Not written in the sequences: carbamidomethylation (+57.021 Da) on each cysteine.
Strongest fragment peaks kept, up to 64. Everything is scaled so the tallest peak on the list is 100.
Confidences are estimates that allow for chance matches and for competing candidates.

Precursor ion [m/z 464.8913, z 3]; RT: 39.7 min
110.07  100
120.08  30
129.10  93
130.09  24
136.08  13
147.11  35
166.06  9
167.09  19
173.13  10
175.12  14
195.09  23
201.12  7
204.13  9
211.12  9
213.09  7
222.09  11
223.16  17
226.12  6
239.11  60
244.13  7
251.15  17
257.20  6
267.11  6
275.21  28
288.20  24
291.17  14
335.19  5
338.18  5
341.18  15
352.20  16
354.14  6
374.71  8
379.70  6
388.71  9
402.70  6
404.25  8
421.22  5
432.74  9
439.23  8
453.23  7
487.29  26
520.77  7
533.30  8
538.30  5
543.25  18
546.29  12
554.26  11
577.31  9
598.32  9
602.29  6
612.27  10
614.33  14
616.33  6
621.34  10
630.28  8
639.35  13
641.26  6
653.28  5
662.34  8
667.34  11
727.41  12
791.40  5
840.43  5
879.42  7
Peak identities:
| m/z | ion |
|---|---|
| 147.11 | y1 +K |
| 204.13 | y2 +G |
| 291.17 | y3 +S |
| 404.25 | y4 +L |
| 533.30 | y5 +E |
| 662.34 | y6 +E |
| 543.25 | b5 |
| 630.28 | b6 +S |
| 129.10 | y1-H2O |
| 130.09 | y1-NH3 |
| 612.27 | b6-H2O |
| 602.29 | a6 |
Suggested sequence: RPSSDSTEELSGK (confident, 99%)
Modifications: none
Molecular formula: C55H93N17O25
Monoisotopic mass: 1391.6529 Da
Share of listed intensity explained: 26%
Bonds covered: 8 of 12
Precursor neutral mass: 1391.652 Da
Order not fixed by the main ion series: R1-D5
Likely interfering peptide: THLSLSHEPDKK [z=3] - b2 239.11, y2 275.21, b3 352.20, b4 439.23, y4 487.29, y5 616.33, b6 639.35, y7 840.43

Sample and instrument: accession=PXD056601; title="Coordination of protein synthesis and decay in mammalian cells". The sample analysed here came from Mus musculus. Digested with trypsin. Peptides were fragmented with HCD and the spectra were recorded on Orbitrap Exploris 480.